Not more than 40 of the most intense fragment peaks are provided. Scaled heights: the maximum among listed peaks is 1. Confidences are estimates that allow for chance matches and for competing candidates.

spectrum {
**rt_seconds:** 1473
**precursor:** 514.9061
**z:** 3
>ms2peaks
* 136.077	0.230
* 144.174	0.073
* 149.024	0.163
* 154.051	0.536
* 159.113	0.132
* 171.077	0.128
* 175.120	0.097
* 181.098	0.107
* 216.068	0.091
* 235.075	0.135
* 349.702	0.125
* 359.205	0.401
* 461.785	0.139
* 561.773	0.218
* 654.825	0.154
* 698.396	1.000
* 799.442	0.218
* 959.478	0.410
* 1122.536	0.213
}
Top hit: SM(ox)SVYC(cam)TPNKPSR, 0.99
PTMs: oxidation on M2 and carbamidomethylation on C6 | Intensity explained: 73% | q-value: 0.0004 | Organism: Mus musculus | Order not fixed by the main ion series: S1-M2, S3-V4, P8-K10, P11-S12
Annotated peaks: 136.077 -> imm. Y, 171.077 -> b2-64, 175.120 -> y1, 235.075 -> b2, 349.702 -> y6^2, 359.205 -> y3, 561.773 -> y9^2, 654.825 -> y11^2, 698.396 -> y6, 799.442 -> y7, 959.478 -> y8, 1122.536 -> y9

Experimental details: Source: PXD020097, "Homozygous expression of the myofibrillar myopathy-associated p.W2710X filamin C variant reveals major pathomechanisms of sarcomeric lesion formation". The sample was obtained from Mus musculus. Conditions of this sample: material: soleus muscle fiber sarcoplasm, laser-microdissected; extract: tryptic digest. Peptides were generated by digestion with trypsin. Instrument | Q Exactive.